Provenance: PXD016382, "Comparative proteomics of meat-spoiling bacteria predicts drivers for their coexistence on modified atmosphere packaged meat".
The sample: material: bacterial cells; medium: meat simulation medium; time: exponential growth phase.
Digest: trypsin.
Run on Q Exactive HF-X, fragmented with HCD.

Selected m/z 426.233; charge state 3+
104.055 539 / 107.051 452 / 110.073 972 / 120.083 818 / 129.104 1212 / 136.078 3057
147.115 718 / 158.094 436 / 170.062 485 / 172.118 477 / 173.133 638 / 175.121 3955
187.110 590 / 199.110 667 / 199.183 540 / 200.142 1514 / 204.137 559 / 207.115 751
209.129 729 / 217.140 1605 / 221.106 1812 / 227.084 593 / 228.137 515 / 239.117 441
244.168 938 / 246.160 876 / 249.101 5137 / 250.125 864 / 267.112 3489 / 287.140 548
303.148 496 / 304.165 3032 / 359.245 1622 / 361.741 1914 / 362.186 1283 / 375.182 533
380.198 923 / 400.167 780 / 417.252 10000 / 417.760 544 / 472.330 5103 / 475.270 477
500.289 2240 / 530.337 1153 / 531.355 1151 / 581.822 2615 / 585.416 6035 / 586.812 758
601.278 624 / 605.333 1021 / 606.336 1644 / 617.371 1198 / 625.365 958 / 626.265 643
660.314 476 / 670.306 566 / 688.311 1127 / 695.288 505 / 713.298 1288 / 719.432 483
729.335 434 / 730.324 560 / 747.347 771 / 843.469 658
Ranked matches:
- NYRPESIIER	99%
Molecular formula: C55H89N17O18; Calculated monoisotopic mass: 1275.6571 Da; Explained intensity: 37%; Backbone bonds with an ion: 8 of 9; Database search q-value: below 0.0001; Stretches of unproven order: P4-E5
Marked peaks: 417.252 is y_3, 175.121 is y_1, 136.078 is immonium Y, 304.165 is y_2, 581.822 is y_9++, 500.289 is y_8++, 617.371 is y_5, 530.337 is y_4, 250.125 is a_2, 747.347 is b_6, 209.129 is y_3++, 843.469 is y_7, 730.324 is b_6-NH3, 287.140 is y_2-NH3, 660.314 is b_5, 158.094 is y_1-NH3, 729.335 is b_6-H2O
Likely co-fragmented peptide: EHILLAR (2+, m/z 426.26): 246.160 is y_2, 267.112 is b_2, 359.245 is y_3, 380.198 is b_3, 472.330 is y_4, 585.416 is y_5